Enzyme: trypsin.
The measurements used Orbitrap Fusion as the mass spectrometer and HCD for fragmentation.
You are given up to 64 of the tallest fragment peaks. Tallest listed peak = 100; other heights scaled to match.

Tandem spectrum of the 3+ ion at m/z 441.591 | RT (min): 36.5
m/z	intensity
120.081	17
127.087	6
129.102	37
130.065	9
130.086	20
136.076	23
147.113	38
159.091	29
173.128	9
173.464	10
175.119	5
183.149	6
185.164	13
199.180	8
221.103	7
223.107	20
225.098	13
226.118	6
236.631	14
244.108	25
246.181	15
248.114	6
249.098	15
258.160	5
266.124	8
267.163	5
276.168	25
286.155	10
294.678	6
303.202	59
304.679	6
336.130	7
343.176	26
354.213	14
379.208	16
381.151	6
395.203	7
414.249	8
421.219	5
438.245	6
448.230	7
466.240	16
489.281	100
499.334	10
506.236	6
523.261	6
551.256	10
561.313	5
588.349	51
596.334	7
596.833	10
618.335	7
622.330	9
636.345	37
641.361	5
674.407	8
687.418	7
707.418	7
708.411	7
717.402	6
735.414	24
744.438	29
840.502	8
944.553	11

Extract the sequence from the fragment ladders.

The precursor's neutral mass is 1321.751 Da, given m/z 441.591 and charge 3+.

We read the y series from the C-terminus, starting from water plus a proton (19.018):
y1 147.113: +128.095 = K
y2 246.181: +99.068 = V
y3 303.202: +57.021 = G
y4 489.281: +186.079 = W
y5 588.349: +99.068 = V
y6 687.418: +99.069 = V
y7 744.438: +57.020 = G
y9 944.553: +200.115 = a gap that may be L/I + S, or T + V (this step gives no order)
MH+ - last y ion: 378.21 = an open gap

b ions: N-terminus first, starting mass one proton (1.007):
b? 379.208: +378.201 = an open gap
b? 466.240: +87.032 = S
b? 636.345: +170.105 = a gap that may be A + V, or G + L/I (this step gives no order)
b? 735.414: +99.069 = V

From b 466.240, y 744.438 and the neutral mass: 113.09 = L/I

Putting the steps together: {378.201}SLGVVWGVK. This is not a full sequence. L stands for leucine or isoleucine, which have the same mass.

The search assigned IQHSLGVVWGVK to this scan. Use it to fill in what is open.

378.201 Da is IQH, whose residues add up to 378.202.
Peptide mass: 1321.751 Da (calculated).

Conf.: 99%
Annotated peaks:
489.281	y4
303.202	y3
588.349	y5
147.113	y1
129.102	y1-H2O
636.345	b6
744.438	y7
159.091	imm W
343.176	internal VWG
244.108	internal WG
735.414	b7
130.086	y1-NH3
379.208	b3
466.240	b4
246.181	y2
236.631	y4-NH3^2
225.098	internal HS
944.553	y9
596.833	y11-H2O^2 M+1
286.155	internal VW
840.502	y8-NH3
266.124	internal QH
596.334	y11-H2O^2
395.203	internal HSLG
707.418	a7
687.418	y6
618.335	b6-H2O
448.230	b4-H2O
717.402	b7-H2O
438.245	a4
294.678	y5^2
561.313	b5-H2O
258.160	internal VW-CO